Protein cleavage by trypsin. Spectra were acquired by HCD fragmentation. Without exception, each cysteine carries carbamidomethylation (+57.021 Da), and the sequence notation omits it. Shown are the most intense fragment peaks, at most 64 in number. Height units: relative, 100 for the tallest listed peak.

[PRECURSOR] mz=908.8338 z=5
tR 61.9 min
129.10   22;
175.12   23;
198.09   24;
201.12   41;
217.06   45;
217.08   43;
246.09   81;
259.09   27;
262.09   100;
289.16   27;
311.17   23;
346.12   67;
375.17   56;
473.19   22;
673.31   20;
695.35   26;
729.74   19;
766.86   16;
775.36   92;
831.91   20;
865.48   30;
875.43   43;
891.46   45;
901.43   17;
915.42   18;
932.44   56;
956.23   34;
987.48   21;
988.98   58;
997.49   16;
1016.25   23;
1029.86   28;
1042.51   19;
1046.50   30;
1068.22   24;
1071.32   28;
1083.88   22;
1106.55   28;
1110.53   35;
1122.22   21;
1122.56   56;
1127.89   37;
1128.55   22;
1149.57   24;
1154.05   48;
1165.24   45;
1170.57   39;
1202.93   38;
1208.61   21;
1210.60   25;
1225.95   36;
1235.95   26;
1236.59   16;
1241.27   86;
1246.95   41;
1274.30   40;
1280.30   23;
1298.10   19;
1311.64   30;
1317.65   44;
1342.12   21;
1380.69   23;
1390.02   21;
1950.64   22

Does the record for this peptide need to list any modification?
Yes (oxidation on M1).

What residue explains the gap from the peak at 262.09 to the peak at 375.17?
The spacing of 113.08 matches leucine or isoleucine (L/I), whose residue mass is 113.08.

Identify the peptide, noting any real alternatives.
M(+15.99)NLSEEVDLEDYVARPDKISGADINSICQESGMLAVRENR (prob. 99%)

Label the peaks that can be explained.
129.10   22 [unassigned];
175.12   23 [y1];
198.09   24 [b2-CH4SO];
201.12   41 [int(LS)];
217.06   45 [unassigned];
217.08   43 [int(SE)];
246.09   81 [unassigned];
259.09   27 [int(EE)];
262.09   100 [b2];
289.16   27 [y2];
311.17   23 [b3-CH4SO];
346.12   67 [int(SEE)];
375.17   56 [b3];
473.19   22 [int(EEVD)];
673.31   20 [unassigned];
695.35   26 [y12^2];
729.74   19 [unassigned];
766.86   16 [y13-NH3^2];
775.36   92 [y13^2];
831.91   20 [y14^2];
865.48   30 [unassigned];
875.43   43 [y15^2];
891.46   45 [unassigned];
901.43   17 [unassigned];
915.42   18 [unassigned];
932.44   56 [y16^2];
956.23   34 [unassigned];
987.48   21 [unassigned];
988.98   58 [y17^2];
997.49   16 [unassigned];
1016.25   23 [unassigned];
1029.86   28 [unassigned];
1042.51   19 [unassigned];
1046.50   30 [y18^2];
1068.22   24 [unassigned];
1071.32   28 [unassigned];
1083.88   22 [y29^3];
1106.55   28 [unassigned];
1110.53   35 [y20^2];
1122.22   21 [y30^3];
1122.56   56 [y30^3 13C];
1127.89   37 [unassigned];
1128.55   22 [unassigned];
1149.57   24 [unassigned];
1154.05   48 [y21^2];
1165.24   45 [y31^3];
1170.57   39 [unassigned];
1202.93   38 [y32^3];
1208.61   21 [unassigned];
1210.60   25 [y22^2];
1225.95   36 [unassigned];
1235.95   26 [unassigned];
1236.59   16 [unassigned];
1241.27   86 [y33^3];
1246.95   41 [unassigned];
1274.30   40 [y34^3];
1280.30   23 [unassigned];
1298.10   19 [unassigned];
1311.64   30 [unassigned];
1317.65   44 [unassigned];
1342.12   21 [unassigned];
1380.69   23 [y25^2];
1390.02   21 [unassigned];
1950.64   22 [unassigned]

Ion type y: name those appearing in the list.
y1, y2, y12, y13, y14, y15, y16, y17, y18, y20, y21, y22, y25, y29, y30, y31, y32, y33 and y34.

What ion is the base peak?
Ion b2 is the peak at m/z 262.09: the first 2 residues (MN), charge 1+.

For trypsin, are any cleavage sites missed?
2, C-terminal to K18 and R37.

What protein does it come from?
26S proteasome regulatory subunit 6B (PSMC4, P43686), residues 352 to 391.